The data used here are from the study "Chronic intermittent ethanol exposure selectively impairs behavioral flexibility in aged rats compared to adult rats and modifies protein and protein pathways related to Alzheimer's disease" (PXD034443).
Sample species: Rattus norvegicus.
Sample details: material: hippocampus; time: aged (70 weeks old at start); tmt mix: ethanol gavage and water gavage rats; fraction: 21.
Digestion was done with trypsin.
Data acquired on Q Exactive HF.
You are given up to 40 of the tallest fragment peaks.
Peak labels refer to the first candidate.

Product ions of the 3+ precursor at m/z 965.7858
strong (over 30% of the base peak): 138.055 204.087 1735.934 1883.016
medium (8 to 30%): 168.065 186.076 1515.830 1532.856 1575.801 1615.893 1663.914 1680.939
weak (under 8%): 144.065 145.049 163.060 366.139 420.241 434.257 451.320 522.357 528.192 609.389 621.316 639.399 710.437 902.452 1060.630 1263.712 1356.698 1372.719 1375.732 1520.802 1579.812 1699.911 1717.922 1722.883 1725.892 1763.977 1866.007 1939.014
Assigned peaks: y1 +K(+304.21) at 451.320 | y2 +A at 522.357 | y3 +S at 609.389 | y4 +T at 710.437 | b1 +(+304.21)-E at 434.257 | oxonium HexNAc fragment at 138.055 | oxonium HexNAc fragment at 144.065 | oxonium HexNAc-2H2O at 168.065 | oxonium HexNAc-H2O at 186.076 | oxonium HexNAc at 204.087 | oxonium HexHexNAc at 366.139 | oxonium Hex2HexNAc at 528.192 | Y0 at 1532.856 | Y1 at 1735.934 | Y2 at 1939.014
Plausible peptides:
- (+304.21)-EQNFTSAK(+304.21) plus an N-glycan near 1362 Da; its composition is open (prob. 90%)
Neutral mass: 2894.336 Da